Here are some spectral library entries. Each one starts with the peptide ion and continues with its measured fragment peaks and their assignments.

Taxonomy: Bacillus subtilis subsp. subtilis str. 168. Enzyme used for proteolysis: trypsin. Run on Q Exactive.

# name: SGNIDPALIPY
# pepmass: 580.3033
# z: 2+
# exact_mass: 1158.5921
Ion m/z  rel_int  Annotation
101.071  20
104.017  45
110.071  28
120.081  352
129.102  79
130.086  42
136.076  42  immonium Y
141.102  22
147.113  40
169.097  113
175.120  22
183.149  24
187.143  24
190.036  29
191.118  135
201.124  25
211.144  64
219.113  47
219.150  64
224.041  20
233.127  21
247.145  78
259.103  65  b3
276.134  97
279.134  999  y2
282.181  183  internal PAL
284.124  73  internal DPA
327.166  33
347.227  20
367.273  20
369.213  23
372.187  42  b4
395.268  35
397.209  67  internal IDPA
487.215  35  b5
557.369  119
617.369  116
655.303  32  b7
768.390  58  b8
941.595  22
Posterior probability: 99%

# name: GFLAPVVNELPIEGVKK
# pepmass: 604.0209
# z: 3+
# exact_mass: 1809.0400
Ion m/z  rel_int  Annotation
110.072  239
120.081  999  immonium F
129.102  381  y1-18
130.087  90  y1-17
136.076  295
141.103  101  internal AP-28
143.118  179
144.084  365
147.113  191  y1
157.134  112  internal LA-28
169.098  100  internal AP
169.134  426  internal PV-28
171.112  68
175.119  113
177.103  937  a2
185.128  94  internal LA
187.144  134
197.129  563  internal PV
199.180  70
201.123  96
205.098  651  b2
211.737  119
224.039  75
233.165  107
244.092  71  internal NE
268.166  107  internal APV
273.160  88
296.196  134  internal PVV
318.181  519  b3
392.163  69
431.297  119  y4
530.279  75
539.283  133  internal PVVNE
586.303  99
637.321  87
711.417  97  y13^2+
770.481  463  y7
883.561  229  y8
1126.646  257  y10
1225.706  150  y11
Posterior probability: 99%